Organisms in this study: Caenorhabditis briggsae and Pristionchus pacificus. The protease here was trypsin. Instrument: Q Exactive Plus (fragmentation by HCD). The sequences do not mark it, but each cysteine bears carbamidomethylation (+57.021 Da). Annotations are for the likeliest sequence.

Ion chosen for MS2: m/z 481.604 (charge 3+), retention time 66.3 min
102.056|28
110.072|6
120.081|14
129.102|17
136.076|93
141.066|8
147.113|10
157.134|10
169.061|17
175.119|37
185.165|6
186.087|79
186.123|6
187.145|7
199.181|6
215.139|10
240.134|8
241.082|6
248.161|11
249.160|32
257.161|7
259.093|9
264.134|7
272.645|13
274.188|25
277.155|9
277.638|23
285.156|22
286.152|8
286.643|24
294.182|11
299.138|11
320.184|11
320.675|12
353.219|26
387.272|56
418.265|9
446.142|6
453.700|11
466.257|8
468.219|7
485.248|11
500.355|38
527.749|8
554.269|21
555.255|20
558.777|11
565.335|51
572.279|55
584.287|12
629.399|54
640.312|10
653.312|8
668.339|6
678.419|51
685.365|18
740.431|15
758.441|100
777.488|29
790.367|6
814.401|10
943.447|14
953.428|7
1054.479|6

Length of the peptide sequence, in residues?
Residues: 12.

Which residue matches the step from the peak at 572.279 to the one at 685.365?
With a residue mass of 113.084, leucine or isoleucine (L/I) matches the gap of 113.086.

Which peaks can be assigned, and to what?
175.119 y1, 274.188 y2, 387.272 y3, 500.355 y4, 629.399 y5, 758.441 y6, 485.248 b4, 572.279 b5, 286.643 b5(2+), 685.365 b6, 814.401 b7, 943.447 b8, 257.161 y2-NH3, 740.431 y6-H2O, 468.219 b4-NH3, 554.269 b5-H2O, 555.255 b5-NH3, 277.638 b5-H2O(2+), 668.339 b6-NH3, 241.082 EE-H2O internal, 259.093 EE internal, 102.056 E immonium

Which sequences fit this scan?
1) KNQNSIEEILVR, probability 99%

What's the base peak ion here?
m/z: 758.441 | Ion: y6 | Description: the last 6 residues (EEILVR), charge 1+